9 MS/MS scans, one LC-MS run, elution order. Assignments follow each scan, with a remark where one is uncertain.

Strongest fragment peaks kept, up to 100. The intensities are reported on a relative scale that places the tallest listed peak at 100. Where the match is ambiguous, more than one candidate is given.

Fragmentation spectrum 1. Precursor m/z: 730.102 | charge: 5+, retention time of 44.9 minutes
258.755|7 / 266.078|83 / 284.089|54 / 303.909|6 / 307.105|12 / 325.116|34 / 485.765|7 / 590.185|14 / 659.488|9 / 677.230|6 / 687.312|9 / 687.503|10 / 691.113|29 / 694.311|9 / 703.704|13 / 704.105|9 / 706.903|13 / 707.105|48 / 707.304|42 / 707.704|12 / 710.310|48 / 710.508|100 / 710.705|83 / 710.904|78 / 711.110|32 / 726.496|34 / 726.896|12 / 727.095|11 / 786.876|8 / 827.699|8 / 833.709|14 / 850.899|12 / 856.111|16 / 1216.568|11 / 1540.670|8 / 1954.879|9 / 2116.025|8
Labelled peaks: no ion series assigned
Top candidate: unassigned
Observed mass: 3645.474 Da

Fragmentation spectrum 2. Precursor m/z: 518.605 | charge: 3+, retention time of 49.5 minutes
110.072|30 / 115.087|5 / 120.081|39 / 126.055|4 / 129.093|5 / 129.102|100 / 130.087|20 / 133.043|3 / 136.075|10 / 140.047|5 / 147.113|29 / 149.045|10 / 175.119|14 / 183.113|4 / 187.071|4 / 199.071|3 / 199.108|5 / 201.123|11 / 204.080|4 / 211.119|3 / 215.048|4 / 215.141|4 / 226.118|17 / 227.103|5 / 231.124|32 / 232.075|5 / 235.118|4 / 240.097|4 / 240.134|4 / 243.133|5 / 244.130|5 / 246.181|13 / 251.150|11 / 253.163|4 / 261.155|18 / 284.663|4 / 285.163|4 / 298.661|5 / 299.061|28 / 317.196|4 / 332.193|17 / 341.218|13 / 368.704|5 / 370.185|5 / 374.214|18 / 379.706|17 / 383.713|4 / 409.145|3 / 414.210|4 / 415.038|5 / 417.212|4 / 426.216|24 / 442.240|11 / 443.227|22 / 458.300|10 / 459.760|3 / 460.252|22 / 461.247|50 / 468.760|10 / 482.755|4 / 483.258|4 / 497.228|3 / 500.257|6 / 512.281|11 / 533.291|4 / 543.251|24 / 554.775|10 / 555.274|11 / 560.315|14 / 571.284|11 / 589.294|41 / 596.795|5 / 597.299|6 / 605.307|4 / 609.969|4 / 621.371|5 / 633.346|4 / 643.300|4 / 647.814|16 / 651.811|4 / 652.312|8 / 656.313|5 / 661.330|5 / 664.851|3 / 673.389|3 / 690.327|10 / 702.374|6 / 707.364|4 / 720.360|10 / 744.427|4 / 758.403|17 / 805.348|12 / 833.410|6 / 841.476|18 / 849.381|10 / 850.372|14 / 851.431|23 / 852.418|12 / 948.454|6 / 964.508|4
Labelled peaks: no ion series assigned
Top candidate: no reliable match
Observed mass: 1552.793 Da

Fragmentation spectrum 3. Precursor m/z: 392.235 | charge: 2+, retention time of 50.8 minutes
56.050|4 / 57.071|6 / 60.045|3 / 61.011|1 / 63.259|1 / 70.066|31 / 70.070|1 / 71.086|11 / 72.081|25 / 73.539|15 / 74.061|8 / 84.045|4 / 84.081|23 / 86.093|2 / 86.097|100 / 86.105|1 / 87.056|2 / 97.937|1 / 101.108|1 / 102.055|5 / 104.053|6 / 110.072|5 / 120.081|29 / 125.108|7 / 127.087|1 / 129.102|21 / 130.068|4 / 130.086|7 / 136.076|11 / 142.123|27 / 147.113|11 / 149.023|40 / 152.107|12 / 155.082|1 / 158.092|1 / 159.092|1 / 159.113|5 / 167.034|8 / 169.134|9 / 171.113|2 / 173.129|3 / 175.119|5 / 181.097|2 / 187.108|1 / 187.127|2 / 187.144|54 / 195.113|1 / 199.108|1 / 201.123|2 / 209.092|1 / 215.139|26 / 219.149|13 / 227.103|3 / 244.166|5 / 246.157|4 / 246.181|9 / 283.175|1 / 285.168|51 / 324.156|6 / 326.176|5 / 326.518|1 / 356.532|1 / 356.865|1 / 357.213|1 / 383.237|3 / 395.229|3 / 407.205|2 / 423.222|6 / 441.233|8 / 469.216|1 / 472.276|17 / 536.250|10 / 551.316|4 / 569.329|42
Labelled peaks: no ion series assigned
Top candidate: unidentified
Observed mass: 782.455 Da

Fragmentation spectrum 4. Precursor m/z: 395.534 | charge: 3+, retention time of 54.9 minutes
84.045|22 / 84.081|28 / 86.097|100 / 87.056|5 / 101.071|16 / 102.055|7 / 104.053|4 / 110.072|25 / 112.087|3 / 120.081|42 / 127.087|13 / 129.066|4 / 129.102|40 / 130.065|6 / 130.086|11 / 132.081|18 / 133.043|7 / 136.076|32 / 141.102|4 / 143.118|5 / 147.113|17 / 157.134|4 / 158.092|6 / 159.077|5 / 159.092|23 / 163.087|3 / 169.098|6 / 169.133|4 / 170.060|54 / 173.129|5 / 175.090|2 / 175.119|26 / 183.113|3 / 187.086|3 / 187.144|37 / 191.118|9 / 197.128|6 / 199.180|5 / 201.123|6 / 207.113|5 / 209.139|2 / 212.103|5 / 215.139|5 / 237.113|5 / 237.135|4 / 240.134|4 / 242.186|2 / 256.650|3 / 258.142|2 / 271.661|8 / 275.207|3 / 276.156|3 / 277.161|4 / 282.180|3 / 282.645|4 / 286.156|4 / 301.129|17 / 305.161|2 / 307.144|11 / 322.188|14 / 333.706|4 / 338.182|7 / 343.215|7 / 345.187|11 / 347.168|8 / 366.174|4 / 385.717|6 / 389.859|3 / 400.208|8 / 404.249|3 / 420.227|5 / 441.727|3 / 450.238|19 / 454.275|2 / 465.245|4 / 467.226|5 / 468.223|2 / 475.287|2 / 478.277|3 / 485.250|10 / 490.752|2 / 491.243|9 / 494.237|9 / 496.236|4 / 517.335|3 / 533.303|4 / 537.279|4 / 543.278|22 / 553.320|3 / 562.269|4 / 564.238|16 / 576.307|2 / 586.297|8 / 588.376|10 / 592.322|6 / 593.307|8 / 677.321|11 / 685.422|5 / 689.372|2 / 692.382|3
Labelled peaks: [(147.11, "y1"), (307.14, "y2"), (420.23, "y3"), (533.30, "y4"), (400.21, "y6^2"), (129.10, "y1-H2O"), (130.09, "y1-NH3"), (490.75, "y8-H2O^2"), (491.24, "y8-NH3^2"), (389.86, "precursor-NH3^3"), (84.05, "immonium E-H2O"), (84.08, "immonium K-NH3"), (86.10, "immonium L/I"), (101.07, "immonium Q"), (102.06, "immonium E"), (110.07, "immonium H"), (133.04, "immonium C(cam)"), (159.09, "immonium W")]
Top candidate: WQAHELLC(cam)K
Certainty: 75%
Lower-ranked matches: something else (prob. 25%)
Observed mass: 1183.580 Da

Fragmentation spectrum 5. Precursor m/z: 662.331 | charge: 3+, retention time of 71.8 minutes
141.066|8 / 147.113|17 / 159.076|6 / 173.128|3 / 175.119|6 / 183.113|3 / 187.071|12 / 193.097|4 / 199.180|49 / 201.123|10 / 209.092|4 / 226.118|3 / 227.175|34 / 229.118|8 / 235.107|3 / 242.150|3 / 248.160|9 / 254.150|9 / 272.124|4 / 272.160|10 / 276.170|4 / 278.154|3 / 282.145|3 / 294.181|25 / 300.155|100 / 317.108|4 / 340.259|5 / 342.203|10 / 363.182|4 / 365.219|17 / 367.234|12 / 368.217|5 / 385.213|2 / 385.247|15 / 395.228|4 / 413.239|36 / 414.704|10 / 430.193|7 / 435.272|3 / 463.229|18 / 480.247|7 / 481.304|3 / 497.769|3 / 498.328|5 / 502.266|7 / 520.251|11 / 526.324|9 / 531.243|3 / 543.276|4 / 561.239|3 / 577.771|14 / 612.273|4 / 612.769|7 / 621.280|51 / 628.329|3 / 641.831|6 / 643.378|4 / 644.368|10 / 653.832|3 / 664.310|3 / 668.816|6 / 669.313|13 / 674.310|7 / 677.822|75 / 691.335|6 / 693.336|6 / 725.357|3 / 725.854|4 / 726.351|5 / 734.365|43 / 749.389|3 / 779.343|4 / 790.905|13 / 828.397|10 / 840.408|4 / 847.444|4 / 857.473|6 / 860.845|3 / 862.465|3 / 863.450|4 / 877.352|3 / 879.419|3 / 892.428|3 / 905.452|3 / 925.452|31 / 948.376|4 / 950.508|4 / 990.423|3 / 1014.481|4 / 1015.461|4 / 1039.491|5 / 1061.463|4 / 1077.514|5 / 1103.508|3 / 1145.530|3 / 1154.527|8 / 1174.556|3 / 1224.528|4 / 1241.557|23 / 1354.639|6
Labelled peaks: no ion series assigned
Top candidate: unknown
Observed mass: 1983.971 Da

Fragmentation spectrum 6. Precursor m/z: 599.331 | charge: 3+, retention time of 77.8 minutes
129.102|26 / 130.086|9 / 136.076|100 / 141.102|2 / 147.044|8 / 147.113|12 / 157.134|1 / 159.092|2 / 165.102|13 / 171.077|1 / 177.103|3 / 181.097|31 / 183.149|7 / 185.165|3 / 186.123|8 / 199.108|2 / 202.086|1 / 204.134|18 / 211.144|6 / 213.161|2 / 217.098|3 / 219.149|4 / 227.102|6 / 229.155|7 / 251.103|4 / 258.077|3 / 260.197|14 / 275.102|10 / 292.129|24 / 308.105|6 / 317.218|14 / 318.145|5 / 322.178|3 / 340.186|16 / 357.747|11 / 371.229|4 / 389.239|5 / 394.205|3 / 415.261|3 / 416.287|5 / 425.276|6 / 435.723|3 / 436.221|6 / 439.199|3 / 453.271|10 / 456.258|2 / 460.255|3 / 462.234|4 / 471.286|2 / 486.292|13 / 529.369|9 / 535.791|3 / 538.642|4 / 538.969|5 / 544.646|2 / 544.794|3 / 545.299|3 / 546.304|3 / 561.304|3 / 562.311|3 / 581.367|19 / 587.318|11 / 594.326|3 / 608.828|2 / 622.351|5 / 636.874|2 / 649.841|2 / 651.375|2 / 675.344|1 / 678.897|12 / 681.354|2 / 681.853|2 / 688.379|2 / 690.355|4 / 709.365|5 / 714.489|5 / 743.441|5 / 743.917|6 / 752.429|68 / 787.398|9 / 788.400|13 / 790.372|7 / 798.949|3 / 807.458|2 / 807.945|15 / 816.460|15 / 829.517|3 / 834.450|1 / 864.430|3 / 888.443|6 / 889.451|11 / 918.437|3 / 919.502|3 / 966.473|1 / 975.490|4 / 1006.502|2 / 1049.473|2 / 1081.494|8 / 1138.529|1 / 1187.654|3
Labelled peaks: no ion series assigned
Top candidate: unidentified
Observed mass: 1794.971 Da

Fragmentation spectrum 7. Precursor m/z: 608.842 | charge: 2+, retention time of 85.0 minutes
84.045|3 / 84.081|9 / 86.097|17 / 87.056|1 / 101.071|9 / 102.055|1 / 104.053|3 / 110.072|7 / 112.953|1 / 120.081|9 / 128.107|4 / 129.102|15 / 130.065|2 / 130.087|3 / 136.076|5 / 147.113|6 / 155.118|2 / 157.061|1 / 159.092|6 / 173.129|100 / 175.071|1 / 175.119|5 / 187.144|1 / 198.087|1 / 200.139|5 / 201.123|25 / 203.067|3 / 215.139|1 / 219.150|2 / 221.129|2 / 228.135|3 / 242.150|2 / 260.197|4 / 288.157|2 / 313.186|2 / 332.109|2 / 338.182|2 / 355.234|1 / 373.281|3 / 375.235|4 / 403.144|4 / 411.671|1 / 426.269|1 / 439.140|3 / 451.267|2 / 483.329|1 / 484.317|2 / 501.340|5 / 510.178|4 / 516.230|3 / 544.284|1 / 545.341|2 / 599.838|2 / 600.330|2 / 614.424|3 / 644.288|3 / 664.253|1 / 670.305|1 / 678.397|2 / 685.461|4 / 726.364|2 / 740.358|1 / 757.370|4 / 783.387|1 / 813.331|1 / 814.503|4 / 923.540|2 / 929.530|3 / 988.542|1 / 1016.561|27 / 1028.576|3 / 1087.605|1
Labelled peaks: [(147.11, "y1"), (260.20, "y2"), (373.28, "y3"), (929.53, "y9"), (1016.56, "y10"), (201.12, "b2"), (288.16, "b3"), (757.37, "b8"), (129.10, "y1-H2O"), (130.09, "y1-NH3"), (173.13, "a2"), (599.84, "precursor-H2O^2"), (600.33, "precursor-NH3^2"), (175.07, "internal-DS-CO"), (203.07, "internal-DS"), (84.08, "immonium K-NH3"), (86.10, "immonium L/I")]
Top candidate: SLSVADSPSLLK
Certainty: 65%
Lower-ranked matches: something else (prob. 35%)
Observed mass: 1215.669 Da

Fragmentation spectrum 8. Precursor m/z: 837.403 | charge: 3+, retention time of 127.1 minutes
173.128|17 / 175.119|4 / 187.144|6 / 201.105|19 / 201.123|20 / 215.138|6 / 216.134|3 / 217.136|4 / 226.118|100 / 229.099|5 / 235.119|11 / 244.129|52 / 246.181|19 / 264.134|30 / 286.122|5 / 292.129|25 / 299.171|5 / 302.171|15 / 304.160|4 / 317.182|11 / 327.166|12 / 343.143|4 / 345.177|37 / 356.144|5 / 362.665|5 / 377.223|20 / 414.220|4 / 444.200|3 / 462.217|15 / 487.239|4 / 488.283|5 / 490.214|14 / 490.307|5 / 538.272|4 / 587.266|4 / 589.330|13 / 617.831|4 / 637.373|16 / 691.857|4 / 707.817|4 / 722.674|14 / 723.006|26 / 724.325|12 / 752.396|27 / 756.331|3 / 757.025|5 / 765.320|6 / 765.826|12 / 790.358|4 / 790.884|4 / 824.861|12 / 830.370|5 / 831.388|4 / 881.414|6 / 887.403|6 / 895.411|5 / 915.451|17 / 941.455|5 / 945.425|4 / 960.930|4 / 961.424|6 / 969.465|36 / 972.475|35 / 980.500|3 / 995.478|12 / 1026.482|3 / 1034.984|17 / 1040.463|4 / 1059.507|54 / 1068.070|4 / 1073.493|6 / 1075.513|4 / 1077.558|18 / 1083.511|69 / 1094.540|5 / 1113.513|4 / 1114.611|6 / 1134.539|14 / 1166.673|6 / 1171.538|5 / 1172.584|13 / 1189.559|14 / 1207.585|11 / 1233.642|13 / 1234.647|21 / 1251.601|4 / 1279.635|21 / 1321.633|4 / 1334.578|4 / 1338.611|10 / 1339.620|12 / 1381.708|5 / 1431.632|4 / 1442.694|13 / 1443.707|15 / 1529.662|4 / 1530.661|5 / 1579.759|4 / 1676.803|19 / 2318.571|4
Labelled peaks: [(175.12, "y1"), (304.16, "y2"), (488.28, "y4"), (589.33, "y5"), (752.40, "y6"), (915.45, "y7"), (972.48, "y8"), (1059.51, "y9"), (1172.58, "y10"), (487.24, "b9^2"), (1207.59, "b11"), (1338.61, "b12"), (1040.46, "y18-NH3^2"), (1189.56, "b11-H2O"), (831.39, "precursor-H2O^3"), (1339.62, "b12+i")]
Top candidate: KGDILNMNSFSMISGYYTALER
Certainty: 90%
Lower-ranked matches: none
Backbone bonds with an ion: 11 of 21
Organism: Nematostella vectensis
Observed mass: 2509.187 Da

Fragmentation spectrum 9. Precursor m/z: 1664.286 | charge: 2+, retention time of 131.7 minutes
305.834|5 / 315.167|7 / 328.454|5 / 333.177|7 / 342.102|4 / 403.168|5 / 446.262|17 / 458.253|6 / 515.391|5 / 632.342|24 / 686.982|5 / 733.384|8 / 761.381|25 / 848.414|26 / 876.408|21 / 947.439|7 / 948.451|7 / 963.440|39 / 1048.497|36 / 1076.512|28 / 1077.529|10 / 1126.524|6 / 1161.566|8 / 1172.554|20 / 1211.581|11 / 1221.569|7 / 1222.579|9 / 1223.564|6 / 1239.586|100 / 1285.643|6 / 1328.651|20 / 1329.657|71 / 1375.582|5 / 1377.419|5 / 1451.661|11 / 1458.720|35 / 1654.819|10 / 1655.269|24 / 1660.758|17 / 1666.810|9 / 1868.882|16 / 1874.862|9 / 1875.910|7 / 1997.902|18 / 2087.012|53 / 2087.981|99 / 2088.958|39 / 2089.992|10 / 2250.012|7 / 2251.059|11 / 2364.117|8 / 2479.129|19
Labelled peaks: no ion series assigned
Top candidate: no reliable match
Observed mass: 3326.557 Da

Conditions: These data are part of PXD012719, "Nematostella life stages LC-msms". Species of origin: Nematostella vectensis. Peptides were produced with trypsin as the protease. The fragmentation method was HCD, and the measurements were made on Q Exactive.